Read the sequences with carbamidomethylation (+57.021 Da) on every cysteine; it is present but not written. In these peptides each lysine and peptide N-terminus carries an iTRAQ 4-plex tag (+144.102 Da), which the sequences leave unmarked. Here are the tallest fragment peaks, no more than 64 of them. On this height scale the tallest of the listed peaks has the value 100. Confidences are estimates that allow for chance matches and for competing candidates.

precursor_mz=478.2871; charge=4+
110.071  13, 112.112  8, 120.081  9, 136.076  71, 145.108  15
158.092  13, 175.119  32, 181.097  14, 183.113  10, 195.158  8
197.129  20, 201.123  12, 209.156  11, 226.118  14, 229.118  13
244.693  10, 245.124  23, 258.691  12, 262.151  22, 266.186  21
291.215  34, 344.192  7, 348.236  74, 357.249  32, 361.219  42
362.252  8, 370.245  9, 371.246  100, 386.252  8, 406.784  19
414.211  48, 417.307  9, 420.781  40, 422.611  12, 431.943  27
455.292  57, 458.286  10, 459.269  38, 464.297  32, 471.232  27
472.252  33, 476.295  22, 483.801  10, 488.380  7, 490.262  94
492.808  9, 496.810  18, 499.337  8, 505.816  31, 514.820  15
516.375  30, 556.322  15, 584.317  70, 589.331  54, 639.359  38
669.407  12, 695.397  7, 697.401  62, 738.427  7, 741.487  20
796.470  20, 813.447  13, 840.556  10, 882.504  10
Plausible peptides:
- KVPQVSTPT(-18.01)LVEVSR (45%)
- KVPQVST(-18.01)PTLVEVSR (20%)
- KVPQVS(-18.01)TPTLVEVSR (15%)
Observed mass: 1909.119 Da
Labelled peaks, taking the likeliest candidate: 145.11 (tag ion) | 158.09 (y1-NH3) | 175.12 (y1) | 181.10 (internal PT(-18.01)) | 197.13 (internal VP) | 201.12 (internal VE-CO) | 209.16 (b1²⁺) | 226.12 (internal PQ) | 229.12 (internal VE) | 245.12 (y2-NH3) | 258.69 (b2²⁺) | 262.15 (y2) | 344.19 (y3-NH3) | 361.22 (y3) | 371.25 (b4²⁺) | 417.31 (b1) | 420.78 (b5²⁺) | 455.29 (b6-H2O²⁺) | 464.30 (b6²⁺) | 472.25 (y4-H2O) | 488.38 (a2) | 490.26 (y4) | 505.82 (b7-H2O²⁺) | 514.82 (b7²⁺) | 516.38 (b2) | 589.33 (y5) | 741.49 (b4) | 840.56 (b5) | 882.50 (y8)

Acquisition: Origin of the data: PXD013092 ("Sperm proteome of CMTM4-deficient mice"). Sample origin: Mus musculus. Proteins were subjected to digestion with trypsin. Spectra from Q Exactive.